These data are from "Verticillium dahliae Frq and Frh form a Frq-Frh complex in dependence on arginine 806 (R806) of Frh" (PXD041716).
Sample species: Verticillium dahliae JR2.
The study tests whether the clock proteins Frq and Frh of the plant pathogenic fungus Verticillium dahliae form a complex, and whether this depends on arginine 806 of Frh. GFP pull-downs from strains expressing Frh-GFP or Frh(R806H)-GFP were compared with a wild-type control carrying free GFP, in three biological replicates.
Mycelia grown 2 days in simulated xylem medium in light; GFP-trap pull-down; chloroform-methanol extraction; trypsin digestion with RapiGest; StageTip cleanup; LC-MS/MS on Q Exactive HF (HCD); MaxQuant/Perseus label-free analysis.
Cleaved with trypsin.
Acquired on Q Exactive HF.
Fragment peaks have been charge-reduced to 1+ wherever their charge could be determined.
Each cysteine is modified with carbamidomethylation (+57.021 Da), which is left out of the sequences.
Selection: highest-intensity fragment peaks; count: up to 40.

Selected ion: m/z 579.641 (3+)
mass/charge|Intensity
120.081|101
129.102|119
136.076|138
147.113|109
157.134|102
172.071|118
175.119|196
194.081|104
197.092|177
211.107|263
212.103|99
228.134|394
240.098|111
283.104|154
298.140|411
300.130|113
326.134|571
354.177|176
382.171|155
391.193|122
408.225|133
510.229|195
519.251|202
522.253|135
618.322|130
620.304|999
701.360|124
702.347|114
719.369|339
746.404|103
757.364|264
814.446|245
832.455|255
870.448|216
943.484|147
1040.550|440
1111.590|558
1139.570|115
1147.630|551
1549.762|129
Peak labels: imm(F) 120.081; y1-H2O 129.102; y1 147.113; internal GN 172.071; b2-NH3 211.107; b2 228.134; internal QGN 300.130; y3 408.225; b5-NH3 510.229; y5 620.304; y6 757.364; y7 870.448; y9 1040.550; y10 1111.590
Leading candidate: VQQGNVAGILHPDNFK [99%]
Theoretical neutral mass: 1735.9006 Da | Share of listed intensity explained: 44% | Cleavages seen: 8 of 15 | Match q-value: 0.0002 | Observed mass: 1735.901 Da